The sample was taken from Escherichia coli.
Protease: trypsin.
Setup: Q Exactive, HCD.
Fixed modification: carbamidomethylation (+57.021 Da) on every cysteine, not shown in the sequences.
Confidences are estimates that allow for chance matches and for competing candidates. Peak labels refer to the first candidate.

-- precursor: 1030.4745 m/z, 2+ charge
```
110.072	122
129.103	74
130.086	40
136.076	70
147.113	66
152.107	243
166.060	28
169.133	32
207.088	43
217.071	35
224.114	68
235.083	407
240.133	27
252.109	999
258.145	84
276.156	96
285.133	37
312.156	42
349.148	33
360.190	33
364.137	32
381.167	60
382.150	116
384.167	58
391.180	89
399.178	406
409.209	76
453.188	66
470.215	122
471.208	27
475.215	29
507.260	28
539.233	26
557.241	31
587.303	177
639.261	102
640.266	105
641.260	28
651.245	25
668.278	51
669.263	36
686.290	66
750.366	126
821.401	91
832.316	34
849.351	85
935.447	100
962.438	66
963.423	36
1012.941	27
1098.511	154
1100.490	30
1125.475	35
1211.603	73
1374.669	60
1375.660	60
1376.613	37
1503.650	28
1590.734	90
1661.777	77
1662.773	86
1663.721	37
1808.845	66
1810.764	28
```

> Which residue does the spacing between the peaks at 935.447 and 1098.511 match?
Spacing 163.064 -> tyrosine (Y), residue mass 163.063.

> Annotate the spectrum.
147.113 y_1
276.156 y_2
391.180 y_3
587.303 y_4
750.366 y_5
821.401 y_6
935.447 y_7
1098.511 y_8
1211.603 y_9
1374.669 y_10
1590.734 y_12
1661.777 y_13
1808.845 y_14
252.109 b_2
399.178 b_3
470.215 b_4
557.241 b_5
686.290 b_6
849.351 b_7
962.438 b_8
129.103 y_1-H2O
130.086 y_1-NH3
258.145 y_2-H2O
235.083 b_2-NH3
381.167 b_3-H2O
382.150 b_3-NH3
453.188 b_4-NH3
539.233 b_5-H2O
668.278 b_6-H2O
669.263 b_6-NH3
224.114 a_2
285.133 internal HF
312.156 internal K[+68.0262]D
349.148 internal YNA
360.190 internal YK[+68.0262]
475.215 internal YK[+68.0262]D
110.072 imm. H
136.076 imm. Y
1662.773 y_13 M+1

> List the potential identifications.
1) NHFASEYIYNAYK[+68.0262]DEK - high, 99%

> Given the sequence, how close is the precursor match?
The error is +1.0 ppm, given a calculated m/z of 1030.4734.

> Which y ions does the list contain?
y1, y2, y3, y4, y5, y6, y7, y8, y9, y10, y12, y13 and y14.

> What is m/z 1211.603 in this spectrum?
The ion y_9 accounts for m/z 1211.603: the last 9 residues (IYNAYKDEK), charge 1+.

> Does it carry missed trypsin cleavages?
The peptide contains none.